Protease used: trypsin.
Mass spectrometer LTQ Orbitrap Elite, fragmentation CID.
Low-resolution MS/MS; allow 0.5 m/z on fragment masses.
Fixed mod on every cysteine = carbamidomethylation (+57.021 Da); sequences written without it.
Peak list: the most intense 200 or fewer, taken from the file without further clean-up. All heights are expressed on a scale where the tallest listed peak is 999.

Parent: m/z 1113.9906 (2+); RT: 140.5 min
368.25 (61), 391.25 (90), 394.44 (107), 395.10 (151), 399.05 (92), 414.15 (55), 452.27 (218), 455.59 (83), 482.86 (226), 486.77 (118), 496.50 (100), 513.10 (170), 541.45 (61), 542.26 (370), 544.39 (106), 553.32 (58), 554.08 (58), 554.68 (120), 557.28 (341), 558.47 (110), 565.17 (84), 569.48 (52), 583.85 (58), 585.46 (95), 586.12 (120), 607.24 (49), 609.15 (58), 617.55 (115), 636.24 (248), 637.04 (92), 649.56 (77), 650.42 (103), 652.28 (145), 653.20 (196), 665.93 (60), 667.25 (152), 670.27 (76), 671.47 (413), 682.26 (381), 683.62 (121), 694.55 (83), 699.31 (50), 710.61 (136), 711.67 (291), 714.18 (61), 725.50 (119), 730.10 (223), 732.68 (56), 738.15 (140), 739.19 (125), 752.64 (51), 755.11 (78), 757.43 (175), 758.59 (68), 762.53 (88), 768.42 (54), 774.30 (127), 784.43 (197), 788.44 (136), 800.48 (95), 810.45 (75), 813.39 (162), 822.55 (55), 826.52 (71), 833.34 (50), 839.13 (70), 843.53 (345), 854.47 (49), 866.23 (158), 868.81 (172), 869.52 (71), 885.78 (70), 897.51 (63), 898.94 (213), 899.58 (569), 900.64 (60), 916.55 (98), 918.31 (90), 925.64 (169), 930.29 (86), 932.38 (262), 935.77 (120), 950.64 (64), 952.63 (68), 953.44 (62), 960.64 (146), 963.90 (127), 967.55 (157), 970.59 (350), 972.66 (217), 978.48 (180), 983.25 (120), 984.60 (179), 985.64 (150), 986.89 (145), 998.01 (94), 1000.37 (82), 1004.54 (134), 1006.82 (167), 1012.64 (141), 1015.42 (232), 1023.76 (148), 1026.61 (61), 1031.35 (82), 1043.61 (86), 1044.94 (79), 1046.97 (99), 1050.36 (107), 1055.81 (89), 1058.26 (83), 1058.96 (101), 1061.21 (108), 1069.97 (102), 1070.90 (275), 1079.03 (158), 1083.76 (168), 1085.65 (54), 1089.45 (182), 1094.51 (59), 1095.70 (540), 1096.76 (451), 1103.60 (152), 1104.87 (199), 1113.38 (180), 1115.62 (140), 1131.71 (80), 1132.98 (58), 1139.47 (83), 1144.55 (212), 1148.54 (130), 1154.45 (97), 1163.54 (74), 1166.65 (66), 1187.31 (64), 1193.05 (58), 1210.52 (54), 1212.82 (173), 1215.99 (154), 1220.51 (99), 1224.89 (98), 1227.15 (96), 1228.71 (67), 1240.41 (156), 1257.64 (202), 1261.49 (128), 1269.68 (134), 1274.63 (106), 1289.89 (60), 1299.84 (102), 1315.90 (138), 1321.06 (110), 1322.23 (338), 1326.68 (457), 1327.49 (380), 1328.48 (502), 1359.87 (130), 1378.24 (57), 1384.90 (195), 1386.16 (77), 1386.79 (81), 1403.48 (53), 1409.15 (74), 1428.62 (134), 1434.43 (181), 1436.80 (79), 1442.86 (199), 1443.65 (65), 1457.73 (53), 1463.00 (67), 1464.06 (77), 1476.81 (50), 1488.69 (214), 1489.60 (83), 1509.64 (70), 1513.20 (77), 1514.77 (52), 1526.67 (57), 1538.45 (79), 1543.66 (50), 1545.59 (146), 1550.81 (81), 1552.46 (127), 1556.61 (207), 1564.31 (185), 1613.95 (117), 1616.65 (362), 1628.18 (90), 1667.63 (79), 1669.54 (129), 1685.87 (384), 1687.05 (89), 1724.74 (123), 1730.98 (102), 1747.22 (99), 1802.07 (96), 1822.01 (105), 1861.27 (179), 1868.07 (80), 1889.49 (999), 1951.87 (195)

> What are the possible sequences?
(pyro)-QQQENAGEM(ox)ELADLEGFYR (secure, 99%)

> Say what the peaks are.
368.25  b3
542.26  y4
671.47  y5
682.26  b6
784.43  y6
899.58  y7
900.64  y7 13C
970.59  y8
1015.42  b9
1104.87  parent-H2O 2+
1144.55  b10
1240.41  b11-NH3
1257.64  b11
1328.48  b12
1488.69  y12
1489.60  y12 13C
1545.59  y13
1556.61  b14
1616.65  y14
1667.63  b15-H2O
1685.87  b15
1687.05  b15 13C
1724.74  b16-H2O

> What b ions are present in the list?
b3, b6, b9, b10, b11, b12, b14 and b15.

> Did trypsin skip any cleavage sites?
None present.